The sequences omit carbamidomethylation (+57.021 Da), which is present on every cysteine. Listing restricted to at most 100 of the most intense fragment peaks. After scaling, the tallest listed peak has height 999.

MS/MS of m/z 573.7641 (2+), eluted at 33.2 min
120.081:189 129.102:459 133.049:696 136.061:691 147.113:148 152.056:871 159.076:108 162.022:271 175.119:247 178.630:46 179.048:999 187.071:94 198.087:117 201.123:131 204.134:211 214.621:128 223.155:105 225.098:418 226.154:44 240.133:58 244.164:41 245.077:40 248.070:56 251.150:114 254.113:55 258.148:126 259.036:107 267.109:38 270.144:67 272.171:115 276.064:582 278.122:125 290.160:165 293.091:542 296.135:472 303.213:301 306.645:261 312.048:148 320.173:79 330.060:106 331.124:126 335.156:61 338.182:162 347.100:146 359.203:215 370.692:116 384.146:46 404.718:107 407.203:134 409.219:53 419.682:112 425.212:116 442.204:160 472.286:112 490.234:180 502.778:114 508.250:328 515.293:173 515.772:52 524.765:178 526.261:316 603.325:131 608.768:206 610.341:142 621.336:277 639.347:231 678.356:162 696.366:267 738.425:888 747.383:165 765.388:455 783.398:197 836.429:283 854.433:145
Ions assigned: 179.048 y1 | 293.091 y2 | 225.098 b2 | 338.182 b3 | 425.212 b4 | 526.261 b5 | 639.347 b6 | 320.173 b6^2+ | 696.366 b7 | 783.398 b8 | 854.433 b9 | 276.064 y2-17 | 347.100 y3-17 | 407.203 b4-18 | 508.250 b5-18 | 621.336 b6-18 | 678.356 b7-18 | 765.388 b8-18 | 836.429 b9-18
Plausible peptides:
1) HSLSTLGSANC, probability 0.99
Modified residues: only the fixed ones | Chemical formula: C45H75N15O18S | Calculated monoisotopic mass: 1145.5135 Da | Precursor mass error: +0.1 ppm | Share of listed intensity explained: 36% | Bond coverage: 9 of 10 | Species: Homo sapiens | Stretches of unproven order: H1-S2

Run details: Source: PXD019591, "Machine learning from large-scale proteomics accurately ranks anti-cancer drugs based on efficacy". The material is from Homo sapiens. Recorded for this sample: material: cancer cell line. Proteins were subjected to digestion with trypsin. Instrument for these spectra: Q Exactive Plus.